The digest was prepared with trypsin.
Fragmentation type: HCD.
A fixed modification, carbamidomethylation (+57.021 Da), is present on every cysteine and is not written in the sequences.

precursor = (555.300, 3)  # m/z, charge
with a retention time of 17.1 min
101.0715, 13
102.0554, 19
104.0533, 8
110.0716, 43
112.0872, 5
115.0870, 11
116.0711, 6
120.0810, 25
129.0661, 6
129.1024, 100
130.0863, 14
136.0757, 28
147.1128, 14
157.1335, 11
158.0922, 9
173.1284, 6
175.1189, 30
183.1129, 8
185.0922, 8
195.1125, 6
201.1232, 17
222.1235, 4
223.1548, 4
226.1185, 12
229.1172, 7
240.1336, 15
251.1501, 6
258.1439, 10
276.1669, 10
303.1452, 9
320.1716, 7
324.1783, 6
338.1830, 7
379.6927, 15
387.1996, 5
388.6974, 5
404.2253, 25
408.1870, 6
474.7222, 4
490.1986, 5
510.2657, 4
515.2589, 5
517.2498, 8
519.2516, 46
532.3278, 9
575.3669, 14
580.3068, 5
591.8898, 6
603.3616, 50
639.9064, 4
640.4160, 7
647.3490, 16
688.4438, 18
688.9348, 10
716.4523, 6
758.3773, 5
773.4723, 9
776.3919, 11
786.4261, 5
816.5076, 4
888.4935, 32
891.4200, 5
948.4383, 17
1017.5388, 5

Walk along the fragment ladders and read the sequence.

With m/z 555.300 and charge 3+, the precursor has a neutral mass of 1662.878 Da.

With water plus a proton (19.018) as the starting point, the y ladder from the C-terminus reads:
y1 175.1189: +156.1011 = R
y2 276.1669: +101.0480 = T
y3 404.2253: +128.0584 = Q
y4 519.2516: +115.0263 = D
y5 647.3490: +128.0974 = K
y6 776.3919: +129.0429 = E
y7 891.4200: +115.0281 = D
y8 948.4383: +57.0183 = G
Subtract the last y ion from the whole peptide (MH+): 715.45 = a gap that this step does not resolve

Starting from a proton (1.007), the b series reads from the N-terminus:
b2 320.1716: +319.1643 = a gap (could be R + Y, in either order)
b4 532.3278: +212.1562 = a gap (could be L/I + V, in either order)
b5 603.3616: +71.0338 = A
b6 716.4523: +113.0907 = L/I
b7 773.4723: +57.0200 = G
b8 888.4935: +115.0212 = D
b9 1017.5388: +129.0453 = E

These steps get as far as [gap 319.1643][gap 212.1562]ALGDEKDQTR, leaving the gaps open. Leu and Ile weigh the same, so both are written L.

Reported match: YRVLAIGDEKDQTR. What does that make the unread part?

YR accounts for the 319.1643 gap (calc. 319.164).
VL accounts for the 212.1562 gap (calc. 212.152).
Total: 1662.869 Da calculated, 1662.878 Da from the precursor.

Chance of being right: 99%
Identified fragments:
| m/z | ion |
|---|---|
| 101.0715 | imm Q |
| 102.0554 | imm E |
| 112.0872 | imm R-17 |
| 136.0757 | imm Y |
| 158.0922 | y1-17 |
| 175.1189 | y1 |
| 240.1336 | int. EK-18 |
| 258.1439 | int. EK |
| 276.1669 | y2 |
| 303.1452 | b2-17 |
| 320.1716 | b2 |
| 324.1783 | y5^2 |
| 379.6927 | y6-18^2 |
| 387.1996 | y3-17 |
| 388.6974 | y6^2 |
| 404.2253 | y3 |
| 474.7222 | y8^2 |
| 519.2516 | y4 |
| 532.3278 | b4 |
| 575.3669 | a5 |
| 603.3616 | b5 |
| 647.3490 | y5 |
| 716.4523 | b6 |
| 758.3773 | y6-18 |
| 773.4723 | b7 |
| 776.3919 | y6 |
| 888.4935 | b8 |
| 891.4200 | y7 |
| 948.4383 | y8 |
| 1017.5388 | b9 |